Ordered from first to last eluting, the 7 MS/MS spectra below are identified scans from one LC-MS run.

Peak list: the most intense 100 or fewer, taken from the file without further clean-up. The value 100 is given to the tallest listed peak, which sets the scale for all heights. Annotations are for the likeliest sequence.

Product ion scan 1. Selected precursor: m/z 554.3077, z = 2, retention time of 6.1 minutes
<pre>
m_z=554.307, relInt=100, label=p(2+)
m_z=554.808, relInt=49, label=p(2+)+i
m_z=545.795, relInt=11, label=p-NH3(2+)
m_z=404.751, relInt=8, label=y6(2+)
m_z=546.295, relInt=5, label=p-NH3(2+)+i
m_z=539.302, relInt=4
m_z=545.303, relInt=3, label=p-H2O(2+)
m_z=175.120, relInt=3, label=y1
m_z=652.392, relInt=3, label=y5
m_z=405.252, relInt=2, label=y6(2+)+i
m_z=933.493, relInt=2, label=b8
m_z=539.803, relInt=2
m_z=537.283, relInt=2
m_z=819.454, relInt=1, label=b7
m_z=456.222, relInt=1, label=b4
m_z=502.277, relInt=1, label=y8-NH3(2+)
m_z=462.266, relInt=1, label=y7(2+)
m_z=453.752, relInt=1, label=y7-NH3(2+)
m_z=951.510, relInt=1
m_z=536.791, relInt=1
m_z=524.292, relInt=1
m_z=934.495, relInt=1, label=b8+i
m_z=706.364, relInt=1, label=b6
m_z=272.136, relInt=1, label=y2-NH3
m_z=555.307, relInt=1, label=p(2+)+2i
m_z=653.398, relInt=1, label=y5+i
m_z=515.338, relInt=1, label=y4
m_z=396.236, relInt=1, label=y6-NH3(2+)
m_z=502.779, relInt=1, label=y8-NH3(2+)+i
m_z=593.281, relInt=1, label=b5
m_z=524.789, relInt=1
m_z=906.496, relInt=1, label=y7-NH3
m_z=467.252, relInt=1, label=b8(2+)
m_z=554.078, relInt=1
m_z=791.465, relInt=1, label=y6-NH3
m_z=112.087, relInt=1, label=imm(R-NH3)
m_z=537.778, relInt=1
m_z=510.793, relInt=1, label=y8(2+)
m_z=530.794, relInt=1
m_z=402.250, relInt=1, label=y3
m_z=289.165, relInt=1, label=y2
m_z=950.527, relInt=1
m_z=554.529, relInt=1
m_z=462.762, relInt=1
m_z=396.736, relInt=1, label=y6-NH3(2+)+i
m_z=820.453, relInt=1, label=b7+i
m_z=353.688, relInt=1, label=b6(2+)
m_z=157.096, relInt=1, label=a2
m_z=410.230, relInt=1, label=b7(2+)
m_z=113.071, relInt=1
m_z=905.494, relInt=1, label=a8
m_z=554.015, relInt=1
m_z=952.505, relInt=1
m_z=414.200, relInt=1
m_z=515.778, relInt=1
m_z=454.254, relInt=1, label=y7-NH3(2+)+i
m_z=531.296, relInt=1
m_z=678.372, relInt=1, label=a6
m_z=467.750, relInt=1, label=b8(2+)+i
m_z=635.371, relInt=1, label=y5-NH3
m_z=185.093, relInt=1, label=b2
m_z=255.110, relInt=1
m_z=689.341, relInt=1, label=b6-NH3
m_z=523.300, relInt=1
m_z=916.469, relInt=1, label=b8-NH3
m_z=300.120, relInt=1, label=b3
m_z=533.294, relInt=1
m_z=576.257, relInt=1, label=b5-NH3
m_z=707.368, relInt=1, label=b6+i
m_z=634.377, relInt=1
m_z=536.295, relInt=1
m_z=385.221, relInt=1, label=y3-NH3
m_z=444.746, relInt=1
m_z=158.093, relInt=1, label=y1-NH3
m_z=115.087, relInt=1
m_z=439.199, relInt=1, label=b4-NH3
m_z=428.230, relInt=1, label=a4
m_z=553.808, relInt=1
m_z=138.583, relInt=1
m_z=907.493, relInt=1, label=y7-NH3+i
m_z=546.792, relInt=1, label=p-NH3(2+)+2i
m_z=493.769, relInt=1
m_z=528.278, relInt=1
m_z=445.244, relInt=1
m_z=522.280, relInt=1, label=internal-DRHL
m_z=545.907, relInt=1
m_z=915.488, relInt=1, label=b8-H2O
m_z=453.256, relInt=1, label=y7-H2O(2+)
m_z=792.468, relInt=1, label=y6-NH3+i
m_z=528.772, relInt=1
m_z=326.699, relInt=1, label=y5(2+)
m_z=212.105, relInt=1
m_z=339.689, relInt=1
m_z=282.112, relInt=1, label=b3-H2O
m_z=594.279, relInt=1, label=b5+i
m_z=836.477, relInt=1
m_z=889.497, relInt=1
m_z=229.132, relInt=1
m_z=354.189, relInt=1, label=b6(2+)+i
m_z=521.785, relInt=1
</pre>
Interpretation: SPDRHLINR (prob. 99%)
Cleavages seen: 8 of 8
Species: Acididesulfobacillus acetoxydans
Order not fixed by the main ion series: none

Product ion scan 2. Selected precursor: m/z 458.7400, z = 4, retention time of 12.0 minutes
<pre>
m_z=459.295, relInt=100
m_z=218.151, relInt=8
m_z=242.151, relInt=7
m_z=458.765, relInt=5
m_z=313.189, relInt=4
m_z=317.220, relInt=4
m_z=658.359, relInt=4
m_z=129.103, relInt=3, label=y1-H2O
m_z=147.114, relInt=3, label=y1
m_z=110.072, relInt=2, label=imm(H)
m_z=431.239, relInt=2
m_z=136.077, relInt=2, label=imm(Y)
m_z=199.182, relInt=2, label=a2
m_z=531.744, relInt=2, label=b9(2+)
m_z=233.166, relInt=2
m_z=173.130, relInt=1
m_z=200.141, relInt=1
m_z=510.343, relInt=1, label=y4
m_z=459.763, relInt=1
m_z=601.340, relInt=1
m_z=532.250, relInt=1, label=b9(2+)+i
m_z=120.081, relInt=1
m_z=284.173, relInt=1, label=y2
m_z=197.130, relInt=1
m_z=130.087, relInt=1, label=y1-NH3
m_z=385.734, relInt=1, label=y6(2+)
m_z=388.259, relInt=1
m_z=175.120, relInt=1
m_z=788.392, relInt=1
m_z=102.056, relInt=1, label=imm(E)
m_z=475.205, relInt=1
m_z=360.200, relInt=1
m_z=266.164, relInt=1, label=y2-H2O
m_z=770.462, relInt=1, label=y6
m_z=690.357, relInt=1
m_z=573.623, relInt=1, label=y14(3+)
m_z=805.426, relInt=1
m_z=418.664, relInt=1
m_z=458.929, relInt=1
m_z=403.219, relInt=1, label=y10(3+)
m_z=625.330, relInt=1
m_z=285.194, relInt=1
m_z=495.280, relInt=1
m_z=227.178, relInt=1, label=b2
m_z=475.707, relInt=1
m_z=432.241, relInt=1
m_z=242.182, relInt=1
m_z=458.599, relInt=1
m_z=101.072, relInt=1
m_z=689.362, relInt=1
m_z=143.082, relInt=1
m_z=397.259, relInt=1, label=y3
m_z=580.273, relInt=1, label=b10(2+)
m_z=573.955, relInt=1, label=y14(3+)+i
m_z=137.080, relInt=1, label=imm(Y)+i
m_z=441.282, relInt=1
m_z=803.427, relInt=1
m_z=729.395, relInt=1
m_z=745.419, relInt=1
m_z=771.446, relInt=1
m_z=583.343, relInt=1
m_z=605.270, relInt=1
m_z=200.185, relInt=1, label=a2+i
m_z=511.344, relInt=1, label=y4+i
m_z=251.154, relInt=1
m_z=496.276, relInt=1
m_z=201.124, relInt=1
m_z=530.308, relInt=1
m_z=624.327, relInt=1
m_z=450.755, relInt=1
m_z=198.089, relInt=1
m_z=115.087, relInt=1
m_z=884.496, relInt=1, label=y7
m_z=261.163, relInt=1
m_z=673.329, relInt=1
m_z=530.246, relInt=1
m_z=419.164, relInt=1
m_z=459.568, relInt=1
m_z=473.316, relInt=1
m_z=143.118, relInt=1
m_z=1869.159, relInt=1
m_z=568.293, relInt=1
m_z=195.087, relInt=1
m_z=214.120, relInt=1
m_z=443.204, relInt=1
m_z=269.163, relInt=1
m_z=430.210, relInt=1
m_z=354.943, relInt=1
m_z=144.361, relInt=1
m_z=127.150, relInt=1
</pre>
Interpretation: ILNM[+15.9949]HGHENPYLLHK (prob. 99%)
Cleavages seen: 10 of 14
Species: Acididesulfobacillus acetoxydans
Order not fixed by the main ion series: N3-H5, G6-E8

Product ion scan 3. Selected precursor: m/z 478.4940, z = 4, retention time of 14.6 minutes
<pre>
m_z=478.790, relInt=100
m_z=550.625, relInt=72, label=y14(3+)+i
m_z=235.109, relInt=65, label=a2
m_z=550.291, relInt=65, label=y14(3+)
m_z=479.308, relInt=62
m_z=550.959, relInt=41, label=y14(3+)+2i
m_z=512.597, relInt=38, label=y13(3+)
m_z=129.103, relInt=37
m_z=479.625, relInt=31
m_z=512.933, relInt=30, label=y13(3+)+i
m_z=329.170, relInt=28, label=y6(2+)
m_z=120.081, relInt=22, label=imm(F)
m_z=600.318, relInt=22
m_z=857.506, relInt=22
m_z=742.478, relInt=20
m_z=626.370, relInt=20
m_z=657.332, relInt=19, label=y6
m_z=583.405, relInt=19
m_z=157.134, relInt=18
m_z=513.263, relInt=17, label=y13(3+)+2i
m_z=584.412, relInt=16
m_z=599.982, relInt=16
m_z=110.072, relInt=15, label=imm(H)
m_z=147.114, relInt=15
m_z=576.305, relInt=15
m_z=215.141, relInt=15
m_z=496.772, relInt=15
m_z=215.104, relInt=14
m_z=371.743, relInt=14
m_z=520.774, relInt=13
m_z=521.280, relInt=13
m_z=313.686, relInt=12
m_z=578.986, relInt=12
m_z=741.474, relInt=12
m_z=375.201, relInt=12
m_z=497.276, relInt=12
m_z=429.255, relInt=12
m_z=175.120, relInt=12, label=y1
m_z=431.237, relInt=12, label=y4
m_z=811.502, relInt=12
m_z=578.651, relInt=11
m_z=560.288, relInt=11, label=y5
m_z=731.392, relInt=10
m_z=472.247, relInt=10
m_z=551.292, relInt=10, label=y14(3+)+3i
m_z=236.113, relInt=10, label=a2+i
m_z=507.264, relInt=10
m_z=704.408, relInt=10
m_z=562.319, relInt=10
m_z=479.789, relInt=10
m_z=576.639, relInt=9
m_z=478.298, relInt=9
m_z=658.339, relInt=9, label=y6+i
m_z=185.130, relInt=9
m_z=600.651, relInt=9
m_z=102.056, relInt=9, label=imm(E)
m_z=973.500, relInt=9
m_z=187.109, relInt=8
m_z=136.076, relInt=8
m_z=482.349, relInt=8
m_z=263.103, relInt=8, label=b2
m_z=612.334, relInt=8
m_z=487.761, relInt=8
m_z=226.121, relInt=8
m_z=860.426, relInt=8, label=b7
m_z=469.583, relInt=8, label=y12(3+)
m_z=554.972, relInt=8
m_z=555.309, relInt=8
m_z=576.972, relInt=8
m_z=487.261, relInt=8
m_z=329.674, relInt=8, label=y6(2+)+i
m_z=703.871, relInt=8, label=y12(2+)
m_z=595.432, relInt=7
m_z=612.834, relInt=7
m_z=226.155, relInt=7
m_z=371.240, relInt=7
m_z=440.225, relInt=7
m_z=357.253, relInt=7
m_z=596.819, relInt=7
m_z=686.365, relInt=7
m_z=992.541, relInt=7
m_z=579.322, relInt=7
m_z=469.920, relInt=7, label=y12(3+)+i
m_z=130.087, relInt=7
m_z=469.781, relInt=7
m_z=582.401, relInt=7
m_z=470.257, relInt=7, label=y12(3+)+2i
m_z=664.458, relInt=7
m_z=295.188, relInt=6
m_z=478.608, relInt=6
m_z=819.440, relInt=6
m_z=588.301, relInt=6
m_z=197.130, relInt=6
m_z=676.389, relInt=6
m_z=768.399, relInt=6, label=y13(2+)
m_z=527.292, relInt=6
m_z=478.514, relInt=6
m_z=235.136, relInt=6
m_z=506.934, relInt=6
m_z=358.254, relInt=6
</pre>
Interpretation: DFLEQARKEHPEAQGR (prob. 99%)
Cleavages seen: 8 of 15
Species: Acididesulfobacillus acetoxydans
Order not fixed by the main ion series: D1-F2, Q5-R7, K8-H10, A13-G15

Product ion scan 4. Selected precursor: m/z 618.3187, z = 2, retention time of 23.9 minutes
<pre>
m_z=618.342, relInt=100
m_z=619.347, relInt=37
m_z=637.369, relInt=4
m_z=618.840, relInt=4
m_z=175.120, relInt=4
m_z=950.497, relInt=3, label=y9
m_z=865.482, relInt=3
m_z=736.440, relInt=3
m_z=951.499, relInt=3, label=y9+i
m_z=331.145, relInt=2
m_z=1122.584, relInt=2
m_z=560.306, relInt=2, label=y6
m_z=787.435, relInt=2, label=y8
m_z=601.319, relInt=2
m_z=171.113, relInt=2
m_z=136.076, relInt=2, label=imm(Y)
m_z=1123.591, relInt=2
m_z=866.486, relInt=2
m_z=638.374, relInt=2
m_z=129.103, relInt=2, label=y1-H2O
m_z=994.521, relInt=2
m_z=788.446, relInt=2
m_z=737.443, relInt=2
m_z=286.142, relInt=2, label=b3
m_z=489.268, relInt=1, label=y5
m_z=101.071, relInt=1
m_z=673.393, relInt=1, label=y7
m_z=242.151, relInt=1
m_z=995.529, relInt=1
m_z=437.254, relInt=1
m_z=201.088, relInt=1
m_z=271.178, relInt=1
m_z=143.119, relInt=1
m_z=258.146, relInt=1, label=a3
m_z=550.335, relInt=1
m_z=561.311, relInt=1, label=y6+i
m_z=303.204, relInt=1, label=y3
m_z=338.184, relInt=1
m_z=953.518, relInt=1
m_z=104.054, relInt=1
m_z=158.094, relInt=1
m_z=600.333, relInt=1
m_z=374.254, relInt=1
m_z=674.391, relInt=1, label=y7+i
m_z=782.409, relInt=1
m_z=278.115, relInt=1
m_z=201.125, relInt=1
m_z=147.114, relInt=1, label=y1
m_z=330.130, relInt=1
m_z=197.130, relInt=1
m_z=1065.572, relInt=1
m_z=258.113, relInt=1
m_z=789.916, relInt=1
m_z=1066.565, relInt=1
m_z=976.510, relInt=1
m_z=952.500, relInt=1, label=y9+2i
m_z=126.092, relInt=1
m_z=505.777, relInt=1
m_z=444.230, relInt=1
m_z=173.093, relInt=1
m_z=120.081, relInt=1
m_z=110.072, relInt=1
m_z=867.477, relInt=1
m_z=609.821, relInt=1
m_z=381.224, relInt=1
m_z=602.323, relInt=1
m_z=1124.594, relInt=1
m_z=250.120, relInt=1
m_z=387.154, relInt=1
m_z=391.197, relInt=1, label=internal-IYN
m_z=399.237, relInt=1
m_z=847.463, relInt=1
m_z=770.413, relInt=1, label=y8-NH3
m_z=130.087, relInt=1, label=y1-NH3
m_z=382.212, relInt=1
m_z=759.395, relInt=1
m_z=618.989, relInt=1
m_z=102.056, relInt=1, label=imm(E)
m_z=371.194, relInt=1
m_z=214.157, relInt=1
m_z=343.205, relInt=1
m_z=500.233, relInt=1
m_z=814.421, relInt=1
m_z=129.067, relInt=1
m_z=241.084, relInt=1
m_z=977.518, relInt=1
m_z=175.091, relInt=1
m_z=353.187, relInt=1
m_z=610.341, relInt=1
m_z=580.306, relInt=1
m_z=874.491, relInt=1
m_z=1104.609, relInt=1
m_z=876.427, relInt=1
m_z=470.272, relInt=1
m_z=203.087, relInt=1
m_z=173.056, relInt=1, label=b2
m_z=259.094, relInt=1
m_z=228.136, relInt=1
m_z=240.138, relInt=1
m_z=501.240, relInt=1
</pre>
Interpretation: DGIYNLAGEGVK (prob. 99%)
Cleavages seen: 8 of 11
Species: Acididesulfobacillus acetoxydans
Order not fixed by the main ion series: D1-G2, G8-E9, G10-V11
Likely co-fragmented peptide: LGAEEVSIVYR/2 at m/z 618.34, with b2 171.11, y1 175.12, b3 242.15, y2 338.18, b4 371.19, y3 437.25, y4 550.34, y5 637.37, y6 736.44, y7 865.48, y8 994.52, y10 1122.58

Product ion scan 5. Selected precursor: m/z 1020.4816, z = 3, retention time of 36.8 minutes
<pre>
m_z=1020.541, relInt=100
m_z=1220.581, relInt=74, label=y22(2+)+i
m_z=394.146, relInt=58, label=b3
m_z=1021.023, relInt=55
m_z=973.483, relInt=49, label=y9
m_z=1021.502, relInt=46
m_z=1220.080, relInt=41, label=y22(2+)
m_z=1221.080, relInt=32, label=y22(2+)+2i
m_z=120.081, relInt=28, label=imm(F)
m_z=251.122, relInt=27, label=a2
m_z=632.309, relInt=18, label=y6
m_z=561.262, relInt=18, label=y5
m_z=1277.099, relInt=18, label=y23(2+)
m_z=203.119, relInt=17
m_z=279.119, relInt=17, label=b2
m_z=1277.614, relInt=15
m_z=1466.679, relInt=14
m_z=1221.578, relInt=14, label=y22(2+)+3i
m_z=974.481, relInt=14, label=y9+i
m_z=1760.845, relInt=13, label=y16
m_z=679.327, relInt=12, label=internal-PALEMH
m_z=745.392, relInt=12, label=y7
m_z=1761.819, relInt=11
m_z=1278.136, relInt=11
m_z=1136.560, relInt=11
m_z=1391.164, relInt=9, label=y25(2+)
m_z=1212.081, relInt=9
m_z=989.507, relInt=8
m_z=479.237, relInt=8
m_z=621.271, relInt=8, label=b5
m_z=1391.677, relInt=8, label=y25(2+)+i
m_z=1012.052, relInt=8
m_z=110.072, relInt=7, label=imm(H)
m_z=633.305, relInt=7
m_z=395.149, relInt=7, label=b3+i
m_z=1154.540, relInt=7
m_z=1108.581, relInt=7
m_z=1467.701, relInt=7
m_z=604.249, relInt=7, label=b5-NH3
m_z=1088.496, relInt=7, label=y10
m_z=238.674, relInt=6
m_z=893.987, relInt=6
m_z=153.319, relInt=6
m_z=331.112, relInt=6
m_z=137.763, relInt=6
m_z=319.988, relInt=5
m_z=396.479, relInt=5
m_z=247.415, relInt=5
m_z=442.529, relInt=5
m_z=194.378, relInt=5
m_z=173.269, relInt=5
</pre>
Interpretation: FMDLNPALEMHPVNFTNDPMLAGQNDK (prob. 90%)
Cleavages seen: 10 of 26
Species: Acididesulfobacillus acetoxydans
Order not fixed by the main ion series: F1-M2, P6-H11, P12-N17, P19-M20, G23-K27

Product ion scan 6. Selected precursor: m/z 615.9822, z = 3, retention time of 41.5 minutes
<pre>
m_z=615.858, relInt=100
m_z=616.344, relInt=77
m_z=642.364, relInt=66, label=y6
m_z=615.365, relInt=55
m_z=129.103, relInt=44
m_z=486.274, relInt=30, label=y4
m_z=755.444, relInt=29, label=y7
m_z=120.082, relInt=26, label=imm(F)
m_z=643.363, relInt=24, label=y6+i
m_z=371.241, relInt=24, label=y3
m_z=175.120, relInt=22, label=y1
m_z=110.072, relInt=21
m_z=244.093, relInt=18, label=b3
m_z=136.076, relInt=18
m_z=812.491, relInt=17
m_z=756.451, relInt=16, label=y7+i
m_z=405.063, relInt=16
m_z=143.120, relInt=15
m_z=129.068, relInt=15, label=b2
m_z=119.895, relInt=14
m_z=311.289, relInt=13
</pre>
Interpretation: GADLAFAMANELGVDVPR (prob. 90%)
Cleavages seen: 7 of 17
Species: Acididesulfobacillus acetoxydans
Order not fixed by the main ion series: G1-A2, L4-E11, G13-V14, V16-P17

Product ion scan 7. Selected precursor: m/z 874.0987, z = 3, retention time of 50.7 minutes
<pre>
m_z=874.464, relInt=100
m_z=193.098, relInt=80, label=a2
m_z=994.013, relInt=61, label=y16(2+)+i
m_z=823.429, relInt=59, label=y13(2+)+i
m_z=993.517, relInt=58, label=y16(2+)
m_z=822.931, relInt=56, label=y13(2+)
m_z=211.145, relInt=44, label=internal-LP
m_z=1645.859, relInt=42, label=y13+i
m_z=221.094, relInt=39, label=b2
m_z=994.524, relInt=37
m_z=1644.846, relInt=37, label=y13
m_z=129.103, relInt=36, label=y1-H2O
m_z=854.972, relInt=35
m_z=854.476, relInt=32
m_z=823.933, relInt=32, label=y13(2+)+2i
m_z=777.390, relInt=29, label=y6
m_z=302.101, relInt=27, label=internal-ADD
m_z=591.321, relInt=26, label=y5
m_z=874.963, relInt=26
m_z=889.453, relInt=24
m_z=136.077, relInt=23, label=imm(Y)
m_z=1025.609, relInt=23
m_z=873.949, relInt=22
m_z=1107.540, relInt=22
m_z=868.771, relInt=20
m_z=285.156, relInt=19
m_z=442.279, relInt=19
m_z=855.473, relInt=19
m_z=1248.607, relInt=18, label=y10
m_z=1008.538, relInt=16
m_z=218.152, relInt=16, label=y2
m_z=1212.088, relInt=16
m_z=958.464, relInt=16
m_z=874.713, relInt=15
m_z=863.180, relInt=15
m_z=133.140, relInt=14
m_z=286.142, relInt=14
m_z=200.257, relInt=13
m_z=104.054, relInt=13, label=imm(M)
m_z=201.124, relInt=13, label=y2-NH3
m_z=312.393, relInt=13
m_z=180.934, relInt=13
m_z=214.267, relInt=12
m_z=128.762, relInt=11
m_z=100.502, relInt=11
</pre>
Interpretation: GYADDLPLMPWLEDKVWPFEAK (prob. 90%)
Cleavages seen: 7 of 21
Species: Acididesulfobacillus acetoxydans
Order not fixed by the main ion series: G1-Y2, A3-L6, P7-M9, P10-L12, E13-V16, P18-E20, A21-K22

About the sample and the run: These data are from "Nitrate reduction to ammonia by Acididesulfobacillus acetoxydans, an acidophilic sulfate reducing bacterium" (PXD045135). In terms of species, the sample is from Acididesulfobacillus acetoxydans. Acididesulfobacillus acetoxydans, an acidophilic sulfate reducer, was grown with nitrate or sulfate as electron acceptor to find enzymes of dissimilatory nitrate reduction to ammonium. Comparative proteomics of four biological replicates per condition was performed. Experimental condition: strain: DSM 29876; material: cells; medium: anoxic basal medium with glycerol and yeast extract; time: mid-exponential phase; treatment: nitrate as electron acceptor (20 mM nitrate). Proteins were subjected to digestion with trypsin. MS/MS on Orbitrap Exploris 480, fragmentation by HCD.